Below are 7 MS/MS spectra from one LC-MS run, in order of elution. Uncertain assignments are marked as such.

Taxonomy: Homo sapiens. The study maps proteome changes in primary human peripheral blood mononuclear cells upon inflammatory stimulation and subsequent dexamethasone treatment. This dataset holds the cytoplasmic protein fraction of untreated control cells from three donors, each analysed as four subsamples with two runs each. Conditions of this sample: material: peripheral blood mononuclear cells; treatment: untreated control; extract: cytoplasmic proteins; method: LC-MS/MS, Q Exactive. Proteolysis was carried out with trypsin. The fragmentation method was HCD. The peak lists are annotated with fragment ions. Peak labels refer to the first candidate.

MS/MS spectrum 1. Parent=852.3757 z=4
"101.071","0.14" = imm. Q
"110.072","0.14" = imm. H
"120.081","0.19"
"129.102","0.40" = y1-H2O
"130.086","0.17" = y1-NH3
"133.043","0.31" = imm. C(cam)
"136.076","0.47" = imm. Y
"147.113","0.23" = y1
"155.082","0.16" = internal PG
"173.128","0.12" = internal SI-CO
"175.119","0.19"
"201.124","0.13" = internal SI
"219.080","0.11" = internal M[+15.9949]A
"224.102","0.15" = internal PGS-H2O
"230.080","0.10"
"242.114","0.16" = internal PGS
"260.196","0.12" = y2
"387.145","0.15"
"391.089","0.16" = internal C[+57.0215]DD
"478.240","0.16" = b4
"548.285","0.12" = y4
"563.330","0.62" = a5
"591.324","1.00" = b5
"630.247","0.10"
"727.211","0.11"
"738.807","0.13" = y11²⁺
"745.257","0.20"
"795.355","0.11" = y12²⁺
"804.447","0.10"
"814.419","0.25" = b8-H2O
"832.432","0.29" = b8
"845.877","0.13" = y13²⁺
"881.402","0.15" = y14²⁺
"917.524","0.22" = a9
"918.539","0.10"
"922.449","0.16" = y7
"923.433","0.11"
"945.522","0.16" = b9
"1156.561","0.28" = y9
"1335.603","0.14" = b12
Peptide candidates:
1. TRYGIPGSIC[+57.0215]DDYM[+15.9949]ATLC[+57.0215]C[+57.0215]PHC[+57.0215]TLC[+57.0215]QIK (prob. 99%)
Modifications: carbamidomethylation on C10, oxidation on M14, carbamidomethylation on C18, carbamidomethylation on C19, carbamidomethylation on C22 and carbamidomethylation on C25; Calculated monoisotopic mass: 3405.4743 Da; Residues whose order the peaks leave open: T1-G4, P6-S8, C10-D12, Y13-M14, P20-H21, C22-L24, C25-Q26

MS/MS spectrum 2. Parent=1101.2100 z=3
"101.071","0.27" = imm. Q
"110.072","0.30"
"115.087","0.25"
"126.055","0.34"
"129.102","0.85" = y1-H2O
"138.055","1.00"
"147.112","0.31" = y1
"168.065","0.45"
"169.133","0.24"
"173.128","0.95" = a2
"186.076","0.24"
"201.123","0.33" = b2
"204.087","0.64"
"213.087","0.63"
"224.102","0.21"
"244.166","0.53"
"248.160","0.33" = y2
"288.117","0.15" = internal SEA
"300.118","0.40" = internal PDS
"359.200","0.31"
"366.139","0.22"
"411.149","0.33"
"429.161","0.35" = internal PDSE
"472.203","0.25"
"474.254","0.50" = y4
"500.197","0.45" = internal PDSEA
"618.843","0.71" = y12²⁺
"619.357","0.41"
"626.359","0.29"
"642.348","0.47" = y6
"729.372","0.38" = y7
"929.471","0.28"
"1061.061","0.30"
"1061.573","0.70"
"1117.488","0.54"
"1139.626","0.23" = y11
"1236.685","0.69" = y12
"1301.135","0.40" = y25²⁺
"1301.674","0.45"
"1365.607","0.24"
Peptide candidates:
1. TVPDSEAPPGWDRADSGPTQPPLSLSPAPETK picked at isotope +1 (prob. 90%)
Modifications: none; Calculated monoisotopic mass: 3299.5946 Da; Residues whose order the peaks leave open: T1-V2, P3-A7, P8-Q20, P22-L25, P27-A28, P29-E30

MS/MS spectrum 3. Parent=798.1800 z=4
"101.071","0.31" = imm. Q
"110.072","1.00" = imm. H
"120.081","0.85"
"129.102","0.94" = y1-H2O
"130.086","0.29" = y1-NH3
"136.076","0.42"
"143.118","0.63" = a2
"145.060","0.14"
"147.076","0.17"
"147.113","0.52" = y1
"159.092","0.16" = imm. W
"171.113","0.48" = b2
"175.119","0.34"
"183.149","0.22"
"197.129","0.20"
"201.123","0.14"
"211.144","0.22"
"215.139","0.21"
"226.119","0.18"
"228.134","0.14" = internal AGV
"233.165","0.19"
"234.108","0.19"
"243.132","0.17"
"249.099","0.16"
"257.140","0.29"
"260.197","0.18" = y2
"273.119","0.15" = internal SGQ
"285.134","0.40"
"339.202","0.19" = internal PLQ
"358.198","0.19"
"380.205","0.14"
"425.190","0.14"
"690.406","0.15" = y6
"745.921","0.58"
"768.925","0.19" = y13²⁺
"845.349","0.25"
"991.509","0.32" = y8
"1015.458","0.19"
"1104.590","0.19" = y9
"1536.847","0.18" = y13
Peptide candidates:
1. VASGQTAGVDKDGKPLQPVVHIWDSETLLK picked at isotope +1 (prob. 60%)

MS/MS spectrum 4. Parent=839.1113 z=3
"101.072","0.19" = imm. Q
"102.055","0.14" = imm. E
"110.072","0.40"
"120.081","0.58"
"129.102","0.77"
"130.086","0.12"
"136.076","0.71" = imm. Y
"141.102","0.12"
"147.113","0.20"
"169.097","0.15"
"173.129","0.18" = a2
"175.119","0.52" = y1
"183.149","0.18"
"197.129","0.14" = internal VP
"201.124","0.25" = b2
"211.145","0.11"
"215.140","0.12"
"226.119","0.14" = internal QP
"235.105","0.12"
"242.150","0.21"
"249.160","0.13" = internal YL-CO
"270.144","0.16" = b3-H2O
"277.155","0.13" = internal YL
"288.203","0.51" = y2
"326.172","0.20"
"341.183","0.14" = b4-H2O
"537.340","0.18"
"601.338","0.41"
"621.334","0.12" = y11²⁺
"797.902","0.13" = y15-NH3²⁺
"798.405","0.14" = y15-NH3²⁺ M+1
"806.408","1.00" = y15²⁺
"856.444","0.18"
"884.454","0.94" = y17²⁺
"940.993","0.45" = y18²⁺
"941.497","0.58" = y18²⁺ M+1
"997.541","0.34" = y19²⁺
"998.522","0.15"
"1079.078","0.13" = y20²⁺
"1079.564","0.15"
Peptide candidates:
1. LSSAYLLGVPGSEQPDRAGSLELR (prob. 90%)
Modifications: none; Calculated monoisotopic mass: 2514.3078 Da; Residues whose order the peaks leave open: L1-S2, S3-A4, G8-V9, P10-E13, Q14-E22

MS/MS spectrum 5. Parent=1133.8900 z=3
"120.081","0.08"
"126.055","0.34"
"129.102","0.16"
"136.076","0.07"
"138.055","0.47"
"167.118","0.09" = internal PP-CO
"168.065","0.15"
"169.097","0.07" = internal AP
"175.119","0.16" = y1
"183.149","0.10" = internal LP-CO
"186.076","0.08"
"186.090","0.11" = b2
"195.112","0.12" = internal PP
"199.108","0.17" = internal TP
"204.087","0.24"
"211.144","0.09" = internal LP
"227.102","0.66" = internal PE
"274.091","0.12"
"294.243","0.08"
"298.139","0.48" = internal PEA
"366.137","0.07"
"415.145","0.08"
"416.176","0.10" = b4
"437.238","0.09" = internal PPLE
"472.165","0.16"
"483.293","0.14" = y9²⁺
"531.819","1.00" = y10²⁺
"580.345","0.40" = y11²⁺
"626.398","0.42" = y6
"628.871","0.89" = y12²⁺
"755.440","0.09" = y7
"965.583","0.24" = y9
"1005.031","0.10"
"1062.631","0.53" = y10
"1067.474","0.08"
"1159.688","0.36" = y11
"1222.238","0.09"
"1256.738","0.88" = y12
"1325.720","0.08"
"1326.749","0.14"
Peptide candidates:
1. NAETPEATTQQETDTDLPEAPPPPLEPAVIAR picked at isotope +1 (prob. 70%)
2. NAETPEATTQ[+0.9840]QETDTDLPEAPPPPLEPAVIAR (prob. 10%)
3. NAETPEATTQQ[+0.9840]ETDTDLPEAPPPPLEPAVIAR (prob. 10%)

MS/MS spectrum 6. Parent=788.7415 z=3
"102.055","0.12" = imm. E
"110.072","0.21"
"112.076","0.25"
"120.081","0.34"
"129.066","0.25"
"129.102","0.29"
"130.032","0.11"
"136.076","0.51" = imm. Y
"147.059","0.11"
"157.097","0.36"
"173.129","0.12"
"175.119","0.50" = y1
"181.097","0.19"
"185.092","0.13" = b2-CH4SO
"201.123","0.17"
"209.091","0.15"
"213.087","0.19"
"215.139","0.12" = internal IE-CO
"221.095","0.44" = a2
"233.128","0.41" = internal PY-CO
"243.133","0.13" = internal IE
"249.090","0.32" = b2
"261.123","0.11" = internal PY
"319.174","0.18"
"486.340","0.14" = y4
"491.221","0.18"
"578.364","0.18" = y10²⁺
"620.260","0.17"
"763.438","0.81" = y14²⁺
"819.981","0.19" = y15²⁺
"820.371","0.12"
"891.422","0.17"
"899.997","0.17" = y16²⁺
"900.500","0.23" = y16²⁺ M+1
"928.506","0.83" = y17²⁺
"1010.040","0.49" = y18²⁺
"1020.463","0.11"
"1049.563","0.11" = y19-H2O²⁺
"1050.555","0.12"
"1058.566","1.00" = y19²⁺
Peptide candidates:
1. M[+15.9949]TPYGC[+57.0215]LPTGDRTGLIEVVLR (prob. 90%)
Modifications: oxidation on M1 and carbamidomethylation on C6; Calculated monoisotopic mass: 2363.1977 Da; Residues whose order the peaks leave open: M1-T2, P8-D11, R12-E17, V18-L20

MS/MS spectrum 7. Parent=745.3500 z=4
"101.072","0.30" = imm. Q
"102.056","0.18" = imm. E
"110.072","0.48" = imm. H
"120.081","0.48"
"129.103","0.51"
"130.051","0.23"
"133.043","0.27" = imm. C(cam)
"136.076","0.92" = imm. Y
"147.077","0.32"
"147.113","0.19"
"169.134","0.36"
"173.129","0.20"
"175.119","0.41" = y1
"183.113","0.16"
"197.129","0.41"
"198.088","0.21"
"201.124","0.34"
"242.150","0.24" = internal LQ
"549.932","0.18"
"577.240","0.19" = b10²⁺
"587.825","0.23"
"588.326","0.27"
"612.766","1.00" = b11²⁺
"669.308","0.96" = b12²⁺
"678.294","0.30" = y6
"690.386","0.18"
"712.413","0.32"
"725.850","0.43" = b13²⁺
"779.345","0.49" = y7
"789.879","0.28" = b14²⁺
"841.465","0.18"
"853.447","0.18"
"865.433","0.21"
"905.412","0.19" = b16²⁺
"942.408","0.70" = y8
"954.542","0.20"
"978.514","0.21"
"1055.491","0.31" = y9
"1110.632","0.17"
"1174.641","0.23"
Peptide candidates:
1. HDDRLNEESGALLQC[+57.0215]ALLYTSC[+57.0215]AGQR picked at isotope +1 (prob. 90%)
Modifications: carbamidomethylation on C15 and carbamidomethylation on C22; Calculated monoisotopic mass: 2976.3818 Da; Residues whose order the peaks leave open: H1-G10, C15-A16, S21-Q25